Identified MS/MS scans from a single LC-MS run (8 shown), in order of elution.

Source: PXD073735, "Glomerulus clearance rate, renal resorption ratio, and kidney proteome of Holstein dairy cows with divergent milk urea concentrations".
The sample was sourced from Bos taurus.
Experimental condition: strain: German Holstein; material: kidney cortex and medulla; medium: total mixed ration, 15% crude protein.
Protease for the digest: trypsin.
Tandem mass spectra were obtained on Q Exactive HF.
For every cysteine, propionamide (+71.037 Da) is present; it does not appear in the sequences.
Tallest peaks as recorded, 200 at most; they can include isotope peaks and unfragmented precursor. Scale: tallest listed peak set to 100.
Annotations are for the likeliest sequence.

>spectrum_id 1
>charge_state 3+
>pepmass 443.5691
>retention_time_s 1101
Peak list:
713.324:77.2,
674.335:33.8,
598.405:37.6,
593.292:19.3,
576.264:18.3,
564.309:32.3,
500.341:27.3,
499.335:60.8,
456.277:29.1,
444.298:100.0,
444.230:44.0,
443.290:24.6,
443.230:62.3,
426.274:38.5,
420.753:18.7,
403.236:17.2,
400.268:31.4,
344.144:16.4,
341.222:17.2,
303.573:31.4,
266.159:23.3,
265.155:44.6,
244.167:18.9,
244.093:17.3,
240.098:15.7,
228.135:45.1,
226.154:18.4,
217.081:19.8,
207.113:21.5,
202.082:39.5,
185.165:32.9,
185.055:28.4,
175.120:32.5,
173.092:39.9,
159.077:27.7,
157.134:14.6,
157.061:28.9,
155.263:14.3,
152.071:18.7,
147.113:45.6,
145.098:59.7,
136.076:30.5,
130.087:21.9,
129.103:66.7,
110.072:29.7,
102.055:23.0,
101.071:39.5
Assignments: 147.113 = y1 +K; 244.167 = y2 +P; 400.268 = y3 +R; 499.335 = y4 +V; 598.405 = y5 +V; 420.753 = y7 2+ +NQ; 456.277 = y8 2+ +A; 564.309 = y10 2+ +SE; 202.082 = b2 +SN; 129.103 = y1-H2O; 130.087 = y1-NH3; 226.154 = y2-H2O; 185.055 = b2-NH3; 101.071 = immonium Q; 102.055 = immonium E; 500.341 = y4 isotope
Plausible peptides: {"SNSEANQVVRPK": 0.99}

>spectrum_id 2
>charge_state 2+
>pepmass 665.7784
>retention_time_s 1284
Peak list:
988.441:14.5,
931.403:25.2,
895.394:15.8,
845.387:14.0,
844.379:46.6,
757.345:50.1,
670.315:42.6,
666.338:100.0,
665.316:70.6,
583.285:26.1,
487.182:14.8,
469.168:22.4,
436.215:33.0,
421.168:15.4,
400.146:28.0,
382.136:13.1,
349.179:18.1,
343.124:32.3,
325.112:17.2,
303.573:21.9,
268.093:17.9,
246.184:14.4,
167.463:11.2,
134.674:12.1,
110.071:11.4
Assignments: 349.179 = y3 +SSR; 436.215 = y4 +S; 583.285 = y5 +F; 670.315 = y6 +S; 757.345 = y7 +S; 844.379 = y8 +S; 931.403 = y9 +S; 988.441 = y10 +G; 343.124 = b4; 400.146 = b5 +G; 487.182 = b6 +S; 268.093 = b3-H2O; 325.112 = b4-H2O; 382.136 = b5-H2O; 469.168 = b6-H2O; 845.387 = y8 isotope
Plausible peptides: {"[Gln->pyro-Glu]-QSSGGSSSSFSSSR": 0.99}

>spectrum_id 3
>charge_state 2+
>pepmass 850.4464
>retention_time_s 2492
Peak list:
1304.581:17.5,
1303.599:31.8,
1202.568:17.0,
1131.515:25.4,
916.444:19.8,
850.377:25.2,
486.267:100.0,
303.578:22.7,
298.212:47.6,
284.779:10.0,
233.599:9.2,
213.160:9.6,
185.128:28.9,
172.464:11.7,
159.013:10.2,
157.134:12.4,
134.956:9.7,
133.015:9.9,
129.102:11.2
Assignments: 486.267 = y5; 916.444 = y8 +CQQ; 1131.515 = y10 +SQ; 1202.568 = y11 +A; 1303.599 = y12 +T; 185.128 = b2 +AL; 298.212 = b3 +L; 129.102 = y1-H2O; 157.134 = a2; 213.160 = internal LV
Plausible peptides: {"ALLVTASQCQQPAGNK": 0.90}

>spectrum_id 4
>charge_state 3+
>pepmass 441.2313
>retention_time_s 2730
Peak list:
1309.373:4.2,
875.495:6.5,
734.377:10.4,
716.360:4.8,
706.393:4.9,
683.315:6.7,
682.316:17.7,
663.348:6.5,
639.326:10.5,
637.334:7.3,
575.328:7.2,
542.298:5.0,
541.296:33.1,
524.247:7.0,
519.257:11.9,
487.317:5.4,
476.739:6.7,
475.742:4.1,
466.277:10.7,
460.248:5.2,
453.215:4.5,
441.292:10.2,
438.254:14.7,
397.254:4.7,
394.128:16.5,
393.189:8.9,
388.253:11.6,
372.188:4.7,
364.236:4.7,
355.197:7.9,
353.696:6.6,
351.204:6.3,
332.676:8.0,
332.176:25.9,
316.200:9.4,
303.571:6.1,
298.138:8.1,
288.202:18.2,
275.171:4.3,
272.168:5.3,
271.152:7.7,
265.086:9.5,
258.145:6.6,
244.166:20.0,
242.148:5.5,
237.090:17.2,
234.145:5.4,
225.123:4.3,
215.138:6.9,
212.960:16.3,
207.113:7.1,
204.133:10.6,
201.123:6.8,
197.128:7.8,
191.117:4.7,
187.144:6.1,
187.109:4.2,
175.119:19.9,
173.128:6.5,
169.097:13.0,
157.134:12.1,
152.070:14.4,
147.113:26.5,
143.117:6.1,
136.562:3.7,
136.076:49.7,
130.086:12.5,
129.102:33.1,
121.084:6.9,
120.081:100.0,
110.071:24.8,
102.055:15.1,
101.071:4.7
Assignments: 147.113 = y1 +K; 244.166 = y2 +P; 187.109 = y3 2+ +E; 541.296 = y5 +PA; 271.152 = y5 2+; 372.188 = b4; 519.257 = b5 +F; 682.316 = b6 +Y; 129.102 = y1-H2O; 130.086 = y1-NH3; 355.197 = y3-H2O; 120.081 = b3-H2O 2+; 298.138 = internal PAE; 102.055 = immonium E; 136.076 = immonium Y; 542.298 = y5 isotope; 683.315 = b6 isotope
Plausible peptides: {"KAGDFYVPAEPK": 0.99}

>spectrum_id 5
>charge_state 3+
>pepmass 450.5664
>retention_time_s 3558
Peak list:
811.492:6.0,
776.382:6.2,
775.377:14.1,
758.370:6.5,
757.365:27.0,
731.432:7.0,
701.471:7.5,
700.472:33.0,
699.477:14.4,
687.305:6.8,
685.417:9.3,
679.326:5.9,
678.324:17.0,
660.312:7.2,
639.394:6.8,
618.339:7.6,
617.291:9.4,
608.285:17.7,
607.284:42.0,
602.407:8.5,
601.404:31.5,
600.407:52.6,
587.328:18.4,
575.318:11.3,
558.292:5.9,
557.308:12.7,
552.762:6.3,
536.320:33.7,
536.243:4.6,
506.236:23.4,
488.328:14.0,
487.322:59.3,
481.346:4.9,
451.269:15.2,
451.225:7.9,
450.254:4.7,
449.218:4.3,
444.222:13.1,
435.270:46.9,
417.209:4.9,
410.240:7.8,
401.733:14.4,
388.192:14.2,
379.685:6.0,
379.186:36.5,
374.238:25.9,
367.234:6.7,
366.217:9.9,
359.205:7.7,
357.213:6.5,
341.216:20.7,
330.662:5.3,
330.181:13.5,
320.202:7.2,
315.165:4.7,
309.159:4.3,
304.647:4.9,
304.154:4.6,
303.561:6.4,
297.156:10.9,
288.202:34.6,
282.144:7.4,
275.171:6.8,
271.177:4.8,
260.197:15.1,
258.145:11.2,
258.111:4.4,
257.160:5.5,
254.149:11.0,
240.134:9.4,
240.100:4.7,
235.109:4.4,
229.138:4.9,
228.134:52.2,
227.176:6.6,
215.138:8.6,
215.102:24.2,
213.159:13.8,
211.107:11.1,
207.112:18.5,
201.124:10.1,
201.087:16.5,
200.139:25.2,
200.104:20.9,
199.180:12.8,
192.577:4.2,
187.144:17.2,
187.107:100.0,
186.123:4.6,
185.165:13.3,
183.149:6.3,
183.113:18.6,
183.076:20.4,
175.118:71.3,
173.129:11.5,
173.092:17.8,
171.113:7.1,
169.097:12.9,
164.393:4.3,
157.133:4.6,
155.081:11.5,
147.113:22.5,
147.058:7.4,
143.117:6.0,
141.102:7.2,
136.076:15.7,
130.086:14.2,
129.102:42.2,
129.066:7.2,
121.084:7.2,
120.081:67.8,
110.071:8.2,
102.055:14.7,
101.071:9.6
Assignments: 147.113 = y1 +K; 275.171 = y2 +Q; 506.236 = y4 +GC; 607.284 = y5 +T; 678.324 = y6 +A; 775.377 = y7 +P; 388.192 = y7 2+; 228.134 = b2 +LN; 341.216 = b3 +I; 575.318 = b5 +SF; 129.102 = y1-H2O; 130.086 = y1-NH3; 257.160 = y2-H2O; 258.145 = y2-NH3; 660.312 = y6-H2O; 330.662 = y6-H2O 2+; 757.365 = y7-H2O; 379.186 = y7-H2O 2+; 211.107 = b2-NH3; 410.240 = b4-H2O; 557.308 = b5-H2O; 558.292 = b5-NH3; 200.139 = a2; 297.156 = internal NIS-H2O; 315.165 = internal NIS; 101.071 = immonium Q; 120.081 = immonium F; 121.084 = immonium F isotope; 229.138 = b2 isotope; 379.685 = y7-H2O 2+ isotope; 608.285 = y5 isotope; 679.326 = y6 isotope; 758.370 = y7-H2O isotope; 776.382 = y7 isotope
Plausible peptides: {"LNISFPATGCQK": 0.99}

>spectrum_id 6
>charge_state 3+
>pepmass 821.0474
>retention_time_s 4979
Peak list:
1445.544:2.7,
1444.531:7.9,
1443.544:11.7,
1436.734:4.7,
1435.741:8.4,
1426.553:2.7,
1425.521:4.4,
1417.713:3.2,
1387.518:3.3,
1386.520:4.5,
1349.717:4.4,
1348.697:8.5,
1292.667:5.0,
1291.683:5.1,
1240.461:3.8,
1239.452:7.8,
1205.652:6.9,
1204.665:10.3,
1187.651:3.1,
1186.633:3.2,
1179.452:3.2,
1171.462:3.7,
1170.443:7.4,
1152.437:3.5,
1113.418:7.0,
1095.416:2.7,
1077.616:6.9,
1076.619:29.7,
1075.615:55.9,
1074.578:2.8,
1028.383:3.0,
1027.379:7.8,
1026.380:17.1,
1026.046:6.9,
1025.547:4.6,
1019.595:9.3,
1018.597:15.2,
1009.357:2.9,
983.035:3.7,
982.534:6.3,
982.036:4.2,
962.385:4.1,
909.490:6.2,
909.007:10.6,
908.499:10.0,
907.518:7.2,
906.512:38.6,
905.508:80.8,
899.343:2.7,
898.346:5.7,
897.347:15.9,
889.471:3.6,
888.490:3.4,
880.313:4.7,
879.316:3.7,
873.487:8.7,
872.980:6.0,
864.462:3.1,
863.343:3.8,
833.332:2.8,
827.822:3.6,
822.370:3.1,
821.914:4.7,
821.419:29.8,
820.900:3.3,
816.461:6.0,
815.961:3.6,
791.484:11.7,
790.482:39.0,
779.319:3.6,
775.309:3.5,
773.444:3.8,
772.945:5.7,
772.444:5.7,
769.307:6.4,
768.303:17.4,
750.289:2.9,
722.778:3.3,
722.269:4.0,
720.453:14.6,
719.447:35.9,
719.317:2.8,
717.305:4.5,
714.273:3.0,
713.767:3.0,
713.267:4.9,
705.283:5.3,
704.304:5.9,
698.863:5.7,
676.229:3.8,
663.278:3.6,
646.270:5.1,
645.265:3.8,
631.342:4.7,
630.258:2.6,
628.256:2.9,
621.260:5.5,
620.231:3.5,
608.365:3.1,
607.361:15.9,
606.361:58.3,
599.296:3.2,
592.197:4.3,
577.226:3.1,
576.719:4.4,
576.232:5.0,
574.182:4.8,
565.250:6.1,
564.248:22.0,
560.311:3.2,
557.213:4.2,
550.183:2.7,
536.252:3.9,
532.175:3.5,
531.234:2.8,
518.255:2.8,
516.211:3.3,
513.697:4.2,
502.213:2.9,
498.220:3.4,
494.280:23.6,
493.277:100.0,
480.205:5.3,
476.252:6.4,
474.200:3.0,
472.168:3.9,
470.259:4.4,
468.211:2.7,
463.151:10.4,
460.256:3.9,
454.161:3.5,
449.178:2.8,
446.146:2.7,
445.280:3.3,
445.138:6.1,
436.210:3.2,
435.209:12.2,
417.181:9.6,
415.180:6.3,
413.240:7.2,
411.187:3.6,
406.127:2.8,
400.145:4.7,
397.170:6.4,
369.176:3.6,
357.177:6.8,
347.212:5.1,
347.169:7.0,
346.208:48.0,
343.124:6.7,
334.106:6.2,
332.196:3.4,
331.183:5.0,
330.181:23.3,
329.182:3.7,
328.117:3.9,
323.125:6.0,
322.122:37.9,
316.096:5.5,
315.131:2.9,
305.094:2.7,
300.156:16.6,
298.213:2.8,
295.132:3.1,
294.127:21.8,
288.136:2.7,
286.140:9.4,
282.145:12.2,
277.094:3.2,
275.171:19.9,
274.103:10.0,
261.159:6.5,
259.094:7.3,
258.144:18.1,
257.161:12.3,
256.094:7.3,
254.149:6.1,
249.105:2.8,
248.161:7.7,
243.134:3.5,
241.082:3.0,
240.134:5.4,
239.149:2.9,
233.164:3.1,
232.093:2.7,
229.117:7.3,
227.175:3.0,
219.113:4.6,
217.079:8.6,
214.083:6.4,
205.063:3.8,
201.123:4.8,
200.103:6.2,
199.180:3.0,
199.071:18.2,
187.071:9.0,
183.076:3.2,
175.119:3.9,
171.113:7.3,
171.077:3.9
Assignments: 275.171 = y2 +QK; 346.208 = y3 +A; 493.277 = y4 +F; 606.361 = y5 +I; 719.447 = y6 +L; 790.482 = y7 +A; 905.508 = y8 +D; 1018.597 = y9 +L; 1075.615 = y10 +G; 1204.665 = y11 +E; 1291.683 = y12 +S; 1435.741 = y14 +SG; 322.122 = b2 +FC; 435.209 = b3 +L; 564.248 = b4 +E; 768.303 = b6 +GM[Oxidation]; 897.347 = b7 +E; 1113.418 = b9 +ES; 1170.443 = b10 +G; 1386.520 = b12 +SE; 1443.544 = b13 +G; 257.161 = y2-H2O; 258.144 = y2-NH3; 329.182 = y3-NH3; 476.252 = y4-NH3; 888.490 = y8-NH3; 704.304 = b6-CH4SO; 750.289 = b6-H2O; 1095.416 = b9-H2O; 1152.437 = b10-H2O; 1425.521 = b13-H2O; 294.127 = a2; 536.252 = a4; 171.113 = internal GL; 187.071 = internal EG; 199.180 = internal LI-CO; 200.103 = internal AQ; 201.123 = internal LD-CO; 205.063 = internal GM[Oxidation]; 214.083 = internal SGS-H2O; 219.113 = internal FA; 227.175 = internal LI; 229.117 = internal LD; 232.093 = internal SGS; 233.164 = internal IF-CO; 241.082 = internal EE-H2O; 243.134 = internal LE; 256.094 = internal ESG-H2O; 259.094 = internal EE; 261.159 = internal IF; 274.103 = internal ESG; 282.145 = internal LEG-H2O; 286.140 = internal GLD; 288.136 = internal CL; 298.213 = internal ALI; 300.156 = internal LEG; 316.096 = internal EGM[Oxidation]-H2O; 332.196 = internal IFA; 334.106 = internal EGM[Oxidation]; 347.169 = internal FAQ; 357.177 = internal GLDA; 406.127 = internal M[Oxidation]EE; 413.240 = internal LDAL; 415.180 = internal EGLD; 417.181 = internal CLE; 445.280 = internal ALIF; 460.256 = internal IFAQ; 463.151 = internal EGM[Oxidation]E; 474.200 = internal CLEG; 295.132 = a2 isotope; 323.125 = b2 isotope; 347.212 = y3 isotope; 436.210 = b3 isotope; 494.280 = y4 isotope; 565.250 = b4 isotope; 607.361 = y5 isotope; 608.365 = y5 2nd isotope; 720.453 = y6 isotope; 769.307 = b6 isotope; 791.484 = y7 isotope; 898.346 = b7 isotope; 899.343 = b7 2nd isotope; 906.512 = y8 isotope; 907.518 = y8 2nd isotope; 1019.595 = y9 isotope; 1076.619 = y10 isotope; 1077.616 = y10 2nd isotope; 1387.518 = b12 isotope; 1436.734 = y14 isotope
Plausible peptides: {"FCLEGM[Oxidation]EESGSEGLDALIFAQK": 0.99}

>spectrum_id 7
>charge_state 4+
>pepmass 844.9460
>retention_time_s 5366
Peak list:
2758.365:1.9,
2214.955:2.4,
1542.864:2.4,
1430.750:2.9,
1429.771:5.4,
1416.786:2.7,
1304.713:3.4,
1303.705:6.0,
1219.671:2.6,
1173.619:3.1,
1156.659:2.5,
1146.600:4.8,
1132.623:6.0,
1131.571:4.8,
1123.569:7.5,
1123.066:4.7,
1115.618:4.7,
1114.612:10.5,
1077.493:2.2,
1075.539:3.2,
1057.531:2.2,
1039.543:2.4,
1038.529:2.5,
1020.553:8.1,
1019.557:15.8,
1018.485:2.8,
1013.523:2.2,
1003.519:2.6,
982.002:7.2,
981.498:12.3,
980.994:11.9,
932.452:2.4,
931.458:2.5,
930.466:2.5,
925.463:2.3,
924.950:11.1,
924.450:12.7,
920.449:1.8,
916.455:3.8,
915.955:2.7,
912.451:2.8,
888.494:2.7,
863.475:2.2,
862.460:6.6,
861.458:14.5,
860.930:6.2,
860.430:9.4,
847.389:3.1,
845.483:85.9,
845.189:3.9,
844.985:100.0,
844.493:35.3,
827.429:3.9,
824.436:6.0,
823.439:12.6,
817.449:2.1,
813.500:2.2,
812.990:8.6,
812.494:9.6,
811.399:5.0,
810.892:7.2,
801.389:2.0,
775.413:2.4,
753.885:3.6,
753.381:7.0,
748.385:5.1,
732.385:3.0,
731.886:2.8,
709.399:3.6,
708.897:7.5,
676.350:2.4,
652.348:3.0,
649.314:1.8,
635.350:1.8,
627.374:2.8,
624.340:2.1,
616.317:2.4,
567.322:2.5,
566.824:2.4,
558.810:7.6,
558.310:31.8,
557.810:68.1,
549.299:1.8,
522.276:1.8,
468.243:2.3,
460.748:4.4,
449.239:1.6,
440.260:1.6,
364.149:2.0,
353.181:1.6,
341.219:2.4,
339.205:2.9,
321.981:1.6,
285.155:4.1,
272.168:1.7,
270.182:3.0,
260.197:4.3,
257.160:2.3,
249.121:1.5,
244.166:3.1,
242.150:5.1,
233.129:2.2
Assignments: 861.458 = y7; 1114.612 = y9 +PR; 557.810 = y9 2+; 753.381 = y12 2+ +FED; 810.892 = y13 2+ +D; 860.430 = y14 2+ +V; 924.450 = y15 2+ +Q; 980.994 = y16 2+ +L; 1123.066 = y19 2+ +GNL; 823.439 = b8; 1019.557 = b10 +PV; 1132.623 = b11 +L; 1303.705 = b13 +GN; 1416.786 = b14 +L; 549.299 = y9-NH3 2+; 915.955 = y15-NH3 2+; 233.129 = a2; 242.150 = internal LQ; 270.182 = internal VLG; 285.155 = internal LGN; 341.219 = internal NLL; 353.181 = internal PGPT; 558.310 = y9 2+ isotope; 558.810 = y9 2+ 2nd isotope; 753.885 = y12 2+ isotope; 811.399 = y13 2+ isotope; 824.436 = b8 isotope; 860.930 = y14 2+ isotope; 862.460 = y7 isotope; 916.455 = y15-NH3 2+ isotope; 924.950 = y15 2+ isotope; 981.498 = y16 2+ isotope; 982.002 = y16 2+ 2nd isotope; 1020.553 = b10 isotope; 1115.618 = y9 isotope; 1123.569 = y19 2+ isotope; 1304.713 = b13 isotope
Plausible peptides: {"YPPGPTPLPVLGNLLQVDFEDPRPSFNQLR": 0.90}

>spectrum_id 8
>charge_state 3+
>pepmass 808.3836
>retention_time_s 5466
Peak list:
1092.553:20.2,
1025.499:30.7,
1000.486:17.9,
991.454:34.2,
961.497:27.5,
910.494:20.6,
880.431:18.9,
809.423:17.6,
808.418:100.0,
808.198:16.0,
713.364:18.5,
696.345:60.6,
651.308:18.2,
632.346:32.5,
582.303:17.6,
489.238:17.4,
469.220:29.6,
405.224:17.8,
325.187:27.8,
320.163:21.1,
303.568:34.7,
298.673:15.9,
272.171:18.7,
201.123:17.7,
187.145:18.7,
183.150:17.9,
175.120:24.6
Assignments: 175.120 = y1 +R; 469.220 = y3 +FM[Oxidation]; 582.303 = y4 +I; 696.345 = y5 +N; 405.224 = y6 2+ +L; 910.494 = y7 +T; 1025.499 = y8 +D; 489.238 = b4; 991.454 = b9; 632.346 = y5-CH4SO; 1092.553 = y9-CH4SO; 651.308 = y10-H2O 2+; 325.187 = internal PIN
Plausible peptides: {"YDPINSMLGIYMDTLNIFM[Oxidation]R": 0.90}